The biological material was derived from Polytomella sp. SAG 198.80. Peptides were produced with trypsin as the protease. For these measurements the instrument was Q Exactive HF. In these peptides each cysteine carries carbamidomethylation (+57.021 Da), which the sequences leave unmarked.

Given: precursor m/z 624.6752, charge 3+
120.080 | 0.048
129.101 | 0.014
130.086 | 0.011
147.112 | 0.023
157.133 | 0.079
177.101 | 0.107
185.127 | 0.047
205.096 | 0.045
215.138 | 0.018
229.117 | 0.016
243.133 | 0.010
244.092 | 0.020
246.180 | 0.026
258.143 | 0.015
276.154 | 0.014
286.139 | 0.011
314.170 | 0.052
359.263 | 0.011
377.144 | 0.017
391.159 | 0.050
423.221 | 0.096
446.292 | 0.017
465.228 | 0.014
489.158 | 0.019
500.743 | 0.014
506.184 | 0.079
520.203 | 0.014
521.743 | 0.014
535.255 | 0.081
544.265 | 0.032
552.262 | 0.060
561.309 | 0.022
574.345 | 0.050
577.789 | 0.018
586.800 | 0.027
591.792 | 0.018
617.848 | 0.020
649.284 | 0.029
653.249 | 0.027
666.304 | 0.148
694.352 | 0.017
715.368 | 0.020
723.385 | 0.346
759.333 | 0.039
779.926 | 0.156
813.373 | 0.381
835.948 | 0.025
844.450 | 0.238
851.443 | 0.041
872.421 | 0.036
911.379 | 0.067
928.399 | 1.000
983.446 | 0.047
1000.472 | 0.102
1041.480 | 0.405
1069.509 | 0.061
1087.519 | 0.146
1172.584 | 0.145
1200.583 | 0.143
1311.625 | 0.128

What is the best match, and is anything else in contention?
AIELPDRFENIGASLVK [99%]

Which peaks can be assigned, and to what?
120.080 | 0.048 imm(F)
129.101 | 0.014 y1-18
130.086 | 0.011 y1-17
147.112 | 0.023 y1
157.133 | 0.079 a2
177.101 | 0.107 ?
185.127 | 0.047 b2
205.096 | 0.045 ?
215.138 | 0.018 y4-17^2
229.117 | 0.016 ?
243.133 | 0.010 ?
244.092 | 0.020 ?
246.180 | 0.026 y2
258.143 | 0.015 ?
276.154 | 0.014 ?
286.139 | 0.011 ?
314.170 | 0.052 b3
359.263 | 0.011 y3
377.144 | 0.017 ?
391.159 | 0.050 internal FEN
423.221 | 0.096 ?
446.292 | 0.017 y4
465.228 | 0.014 ?
489.158 | 0.019 ?
500.743 | 0.014 ?
506.184 | 0.079 ?
520.203 | 0.014 ?
521.743 | 0.014 ?
535.255 | 0.081 ?
544.265 | 0.032 ?
552.262 | 0.060 ?
561.309 | 0.022 ?
574.345 | 0.050 ?
577.789 | 0.018 ?
586.800 | 0.027 ?
591.792 | 0.018 ?
617.848 | 0.020 ?
649.284 | 0.029 ?
653.249 | 0.027 ?
666.304 | 0.148 ?
694.352 | 0.017 ?
715.368 | 0.020 ?
723.385 | 0.346 y13^2
759.333 | 0.039 internal PDRFEN
779.926 | 0.156 y14^2
813.373 | 0.381 ?
835.948 | 0.025 ?
844.450 | 0.238 y15^2
851.443 | 0.041 ?
872.421 | 0.036 ?
911.379 | 0.067 ?
928.399 | 1.000 ?
983.446 | 0.047 ?
1000.472 | 0.102 ?
1041.480 | 0.405 ?
1069.509 | 0.061 ?
1087.519 | 0.146 ?
1172.584 | 0.145 ?
1200.583 | 0.143 ?
1311.625 | 0.128 ?
Another precursor seems to contribute: GFIDFNEFEK, charge 2, m/z 623.29; its peaks: 205.096 b2 | 276.154 y2 | 423.221 y3 | 552.262 y4 | 666.304 y5 | 813.373 y6 | 928.399 y7 | 1041.480 y8